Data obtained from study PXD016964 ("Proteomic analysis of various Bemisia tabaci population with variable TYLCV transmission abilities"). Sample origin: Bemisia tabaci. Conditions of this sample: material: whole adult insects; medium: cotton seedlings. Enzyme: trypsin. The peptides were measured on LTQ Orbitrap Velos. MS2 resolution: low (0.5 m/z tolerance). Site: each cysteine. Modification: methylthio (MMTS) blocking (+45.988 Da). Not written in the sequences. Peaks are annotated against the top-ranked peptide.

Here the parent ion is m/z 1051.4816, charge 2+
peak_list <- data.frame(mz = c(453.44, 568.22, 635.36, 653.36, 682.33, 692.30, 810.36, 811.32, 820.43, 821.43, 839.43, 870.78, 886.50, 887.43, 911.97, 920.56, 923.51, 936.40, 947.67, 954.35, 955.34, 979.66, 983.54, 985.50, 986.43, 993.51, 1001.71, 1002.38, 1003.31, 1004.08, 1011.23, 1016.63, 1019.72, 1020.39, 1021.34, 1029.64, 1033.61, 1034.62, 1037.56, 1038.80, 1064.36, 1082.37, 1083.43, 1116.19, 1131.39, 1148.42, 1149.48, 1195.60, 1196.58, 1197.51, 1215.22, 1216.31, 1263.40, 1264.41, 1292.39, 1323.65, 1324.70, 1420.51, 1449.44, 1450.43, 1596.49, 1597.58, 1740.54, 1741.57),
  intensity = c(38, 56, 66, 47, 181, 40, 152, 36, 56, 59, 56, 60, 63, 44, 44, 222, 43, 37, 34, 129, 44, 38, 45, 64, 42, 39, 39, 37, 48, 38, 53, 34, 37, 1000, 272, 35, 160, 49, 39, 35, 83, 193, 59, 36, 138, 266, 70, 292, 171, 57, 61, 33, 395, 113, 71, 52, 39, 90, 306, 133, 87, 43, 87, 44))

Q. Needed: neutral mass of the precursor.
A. Using (m/z − 1.00728) × 2, the mass is 2100.949 Da.

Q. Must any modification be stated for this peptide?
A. No, none to report.

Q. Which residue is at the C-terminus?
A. The residue is arginine (R).

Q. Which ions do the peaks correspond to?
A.
| m/z | ion |
|---|---|
| 568.22 | y4 |
| 635.36 | b6-H2O |
| 653.36 | b6 |
| 682.33 | y5 |
| 810.36 | y6 |
| 821.43 | b7-H2O |
| 839.43 | b7 |
| 870.78 | y14++ |
| 920.56 | y15++ |
| 936.40 | b8-H2O |
| 954.35 | b8 |
| 955.34 | b8 M+1 |
| 1002.38 | y8-H2O |
| 1003.31 | y8-NH3 |
| 1020.39 | y8 |
| 1021.34 | y8 M+1 |
| 1064.36 | b9-H2O |
| 1082.37 | b9 |
| 1083.43 | b9 M+1 |
| 1131.39 | y9-NH3 |
| 1148.42 | y9 |
| 1149.48 | y9 M+1 |
| 1263.40 | y10 |
| 1264.41 | y10 M+1 |
| 1292.39 | b11 |
| 1420.51 | b12 |
| 1449.44 | y11 |
| 1450.43 | y11 M+1 |
| 1596.49 | y12 |
| 1597.58 | y12 M+1 |
| 1740.54 | y14 |
| 1741.57 | y14 M+1 |

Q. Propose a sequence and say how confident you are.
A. VYVGSFWDQPLQNDMFR - high

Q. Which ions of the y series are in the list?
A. y4, y5, y6, y8, y9, y10, y11, y12, y14 and y15.